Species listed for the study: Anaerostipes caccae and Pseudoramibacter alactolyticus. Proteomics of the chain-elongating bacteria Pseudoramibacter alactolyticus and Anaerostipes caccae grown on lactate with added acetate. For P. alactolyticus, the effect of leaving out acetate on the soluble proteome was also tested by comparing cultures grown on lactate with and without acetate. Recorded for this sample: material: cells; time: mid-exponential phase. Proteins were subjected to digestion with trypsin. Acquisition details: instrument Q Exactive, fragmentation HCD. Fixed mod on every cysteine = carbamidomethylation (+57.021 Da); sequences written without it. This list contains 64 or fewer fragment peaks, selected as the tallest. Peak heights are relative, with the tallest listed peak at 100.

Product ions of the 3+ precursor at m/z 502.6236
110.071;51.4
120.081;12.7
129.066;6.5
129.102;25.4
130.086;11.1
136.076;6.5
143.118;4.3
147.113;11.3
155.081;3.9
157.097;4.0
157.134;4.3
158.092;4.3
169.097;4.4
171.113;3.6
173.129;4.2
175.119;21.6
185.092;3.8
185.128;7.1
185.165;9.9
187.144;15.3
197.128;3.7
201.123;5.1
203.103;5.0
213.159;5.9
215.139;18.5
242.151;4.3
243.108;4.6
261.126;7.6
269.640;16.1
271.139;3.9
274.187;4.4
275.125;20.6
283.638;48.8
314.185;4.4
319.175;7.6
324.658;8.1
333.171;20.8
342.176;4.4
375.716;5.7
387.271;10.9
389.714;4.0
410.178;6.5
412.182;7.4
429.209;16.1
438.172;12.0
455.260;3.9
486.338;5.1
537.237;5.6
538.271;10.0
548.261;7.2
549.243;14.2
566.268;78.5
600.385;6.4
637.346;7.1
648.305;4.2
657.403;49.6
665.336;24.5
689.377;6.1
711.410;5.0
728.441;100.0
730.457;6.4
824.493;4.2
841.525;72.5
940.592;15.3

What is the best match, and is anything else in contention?
KGDGAHVIAGNVLVR
Certainty: high

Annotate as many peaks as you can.
y1	175.119
y2	274.187
y3	387.271
y4	486.338
y5	600.385
y6	657.403
y7	728.441
y8	841.525
y9	940.592
y14^2	689.377
b5	429.209
b6	566.268
b6^2	283.638
b7	665.336
b7^2	333.171
b8^2	389.714
y1-NH3	158.092
y7-NH3	711.410
y8-NH3	824.493
b2-NH3	169.097
b5-NH3	412.182
b6-H2O	548.261
b6-NH3	549.243
b6-NH3^2	275.125
b7-NH3	648.305
b7-NH3^2	324.658
a6	538.271
a7	637.346
internal-GA	129.066
internal-IA-CO	157.134
internal-IA	185.128
internal-VI-CO	185.165
internal-VI	213.159
internal-IAG	242.151
internal-AGN	243.108
internal-GNV	271.139
internal-AGNV	342.176
imm(H)	110.071

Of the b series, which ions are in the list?
b5, b6, b7 and b8.

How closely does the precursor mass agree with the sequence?
Against the calculated m/z of 502.6231, the error is +1.0 ppm.

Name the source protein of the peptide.
Large ribosomal subunit protein bL27 (rpmA, E6MF18, Pseudoramibacter alactolyticus), residues 33 to 47.

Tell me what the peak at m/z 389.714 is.
Identity of m/z 389.714: b8^2 - the first 8 residues (KGDGAHVI), charge 2+.